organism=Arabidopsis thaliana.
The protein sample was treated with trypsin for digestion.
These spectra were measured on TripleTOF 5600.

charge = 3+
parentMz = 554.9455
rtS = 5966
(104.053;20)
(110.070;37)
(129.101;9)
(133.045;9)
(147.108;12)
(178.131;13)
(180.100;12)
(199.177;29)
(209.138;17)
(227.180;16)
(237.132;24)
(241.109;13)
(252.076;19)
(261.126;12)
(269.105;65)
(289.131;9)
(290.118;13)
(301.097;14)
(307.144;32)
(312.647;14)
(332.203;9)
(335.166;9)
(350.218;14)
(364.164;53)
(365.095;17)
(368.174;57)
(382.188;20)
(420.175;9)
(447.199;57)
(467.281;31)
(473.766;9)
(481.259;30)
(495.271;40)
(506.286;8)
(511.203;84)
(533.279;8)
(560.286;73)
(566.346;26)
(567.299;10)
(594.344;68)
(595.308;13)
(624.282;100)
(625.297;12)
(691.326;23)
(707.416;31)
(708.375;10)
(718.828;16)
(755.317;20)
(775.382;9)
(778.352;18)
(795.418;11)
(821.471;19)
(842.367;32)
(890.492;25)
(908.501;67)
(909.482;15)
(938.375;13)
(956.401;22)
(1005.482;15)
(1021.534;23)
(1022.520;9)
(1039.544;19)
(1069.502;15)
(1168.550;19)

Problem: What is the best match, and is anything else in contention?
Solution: LIMHVINSMLM[+15.9949]GC[+57.0215]K, secure

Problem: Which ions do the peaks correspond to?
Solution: 104.053 imm M | 110.070 imm H | 129.101 y1-H2O | 199.177 a2 | 241.109 MH-CO internal | 261.126 LM[+15.9949] internal | 269.105 MH internal | 289.131 y2-H2O | 290.118 y2-NH3 | 307.144 y2 | 312.647 y5(2+) | 350.218 HVI internal | 364.164 y3 | 365.095 M[+15.9949]GC[+57.0215] internal | 368.174 MHV internal | 382.188 IMH internal | 447.199 y4-CH4SO | 467.281 a4 | 481.259 IMHV internal | 495.271 b4 | 511.203 y4 | 560.286 y5-CH4SO | 566.346 a5 | 594.344 b5 | 624.282 y5 | 691.326 y6-CH4SO | 707.416 b6 | 718.828 y12(2+) | 755.317 y6 | 775.382 y13(2+) | 821.471 b7 | 842.367 y7 | 890.492 b8-H2O | 908.501 b8 | 938.375 y8-H2O | 956.401 y8 | 1005.482 y9-CH4SO | 1021.534 b9-H2O | 1022.520 b9-NH3 | 1039.544 b9 | 1069.502 y9 | 1168.550 y10

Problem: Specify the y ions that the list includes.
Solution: y2, y3, y4, y5, y6, y7, y8, y9, y10, y12 and y13.